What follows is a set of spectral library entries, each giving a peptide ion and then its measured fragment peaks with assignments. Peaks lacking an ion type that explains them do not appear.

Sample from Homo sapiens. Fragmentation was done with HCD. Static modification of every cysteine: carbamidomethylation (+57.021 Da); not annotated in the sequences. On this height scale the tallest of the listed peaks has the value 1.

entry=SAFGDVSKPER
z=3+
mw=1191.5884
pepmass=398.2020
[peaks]
* 120.081  0.72 imm(F)
* 131.081  1.00 a2
* 159.076  0.28 b2
* 175.119  0.17 y1
* 177.102  0.06 internal FG-CO
* 187.107  0.08 internal VS
* 191.117  0.08 internal AF-CO
* 198.123  0.01 internal SK-H2O
* 205.097  0.10 internal FG
* 216.134  0.11 internal SK
* 219.112  0.01 internal AF
* 227.101  0.01 internal PE
* 265.158  0.02 y4 2+
* 272.122  0.04 internal GDV
* 304.160  0.01 y2
* 308.673  0.08 y5 2+
* 320.123  0.45 internal FGD
* 345.512  0.03 y9 3+
* 349.200  0.01 y6-H2O 2+
* 358.208  0.21 y6 2+
* 359.154  0.04 internal GDVS
* 384.186  0.05 y3-NH3
* 401.213  0.60 y3
* 415.721  0.17 y7 2+
* 419.190  0.03 internal FGDV
* 435.224  0.03 y8-H2O 2+
* 444.231  0.79 y8 2+
* 508.762  0.05 y9-H2O 2+
* 509.257  0.03 y9-NH3 2+
* 517.766  1.00 y9 2+
* 529.308  0.22 y4
* 553.285  0.10 y10 2+
* 598.329  0.04 y5-H2O
* 599.316  0.03 y5-NH3
* 616.340  0.90 y5
* 715.407  0.21 y6
* 830.435  0.15 y7
* 869.441  0.01 y8-H2O
* 887.455  0.25 y8
//
Certainty: secure, 99%

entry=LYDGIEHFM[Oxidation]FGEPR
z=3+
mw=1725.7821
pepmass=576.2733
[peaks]
* 110.073  0.14 imm(H)
* 120.082  0.06 imm(F)
* 136.077  1.00 imm(Y)
* 175.121  0.10 y1
* 249.162  0.78 a2
* 255.147  0.09 y2-NH3
* 267.111  0.07 internal EH
* 272.174  0.81 y2
* 277.157  0.11 b2
* 279.099  0.05 internal YD
* 285.136  0.04 internal HF
* 286.142  0.08 internal DGI
* 336.121  0.07 internal YDG
* 392.186  0.04 b3
* 437.217  0.05 internal GIEH
* 458.239  0.11 y4
* 486.741  0.10 y8-CH4SO 2+
* 518.742  0.20 y8 2+
* 551.264  0.04 y9-CH4SO 2+
* 574.258  0.07 y9-H2O 2+
* 583.264  0.11 y9 2+
* 605.310  0.16 y5
* 636.318  0.14 y11-CH4SO 2+
* 668.317  0.25 y11 2+
* 688.346  0.20 y6-CH4SO
* 693.832  0.32 y12-CH4SO 2+
* 716.825  0.06 y12-H2O 2+
* 717.318  0.05 y12-NH3 2+
* 725.831  0.39 y12 2+
* 752.344  0.10 y6
* 775.363  0.15 y13-CH4SO 2+
* 807.363  0.20 y13 2+
* 835.417  0.29 y7-CH4SO
* 899.415  0.20 y7
* 972.477  0.15 y8-CH4SO
* 1036.479  0.12 y8
* 1101.520  0.10 y9-CH4SO
* 1165.522  0.07 y9
//
Certainty: secure, 99%

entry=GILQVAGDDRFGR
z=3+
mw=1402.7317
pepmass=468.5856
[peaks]
* 120.081  0.11 imm(F)
* 143.118  0.69 a2
* 171.113  0.25 b2
* 175.120  0.13 y1
* 242.151  0.31 internal LQ
* 268.158  0.22 y4 2+
* 284.200  0.05 b3
* 325.673  0.49 y5 2+
* 379.210  0.22 y3
* 411.696  0.07 y7 2+
* 447.215  0.63 y8 2+
* 496.751  1.00 y9 2+
* 535.307  0.07 y4
* 551.774  0.11 y10-H2O 2+
* 552.268  0.45 y10-NH3 2+
* 560.777  0.42 y10 2+
* 617.323  0.81 y11 2+
* 805.354  0.10 y7-NH3
//
Certainty: secure, 99%

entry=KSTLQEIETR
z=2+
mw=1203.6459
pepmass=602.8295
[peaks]
* 158.092  0.03 y1-NH3
* 175.119  0.13 y1
* 187.144  0.05 internal TL-CO
* 198.123  0.13 b2-H2O
* 199.107  0.03 b2-NH3
* 215.139  0.03 internal TL
* 216.133  0.14 b2
* 242.149  0.03 internal LQ
* 258.108  0.03 internal QE
* 259.140  0.03 y2-NH3
* 276.166  0.62 y2
* 300.154  0.03 b3-NH3
* 317.181  0.05 b3
* 402.271  0.06 a4
* 405.210  0.10 y3
* 430.265  0.06 b4
* 518.293  0.22 y4
* 593.825  0.24 parent-H2O 2+
* 594.322  0.35 parent-H2O 2+ iso1
* 647.333  0.33 y5
* 687.364  0.06 b6
* 757.384  0.05 y6-H2O
* 758.367  0.13 y6-NH3
* 775.393  0.60 y6
* 888.477  0.37 y7
* 929.488  0.14 b8
* 971.520  0.10 y8-H2O
* 989.523  0.56 y8
* 1058.549  0.11 y9-H2O
* 1076.556  1.00 y9
//
Certainty: secure, 99%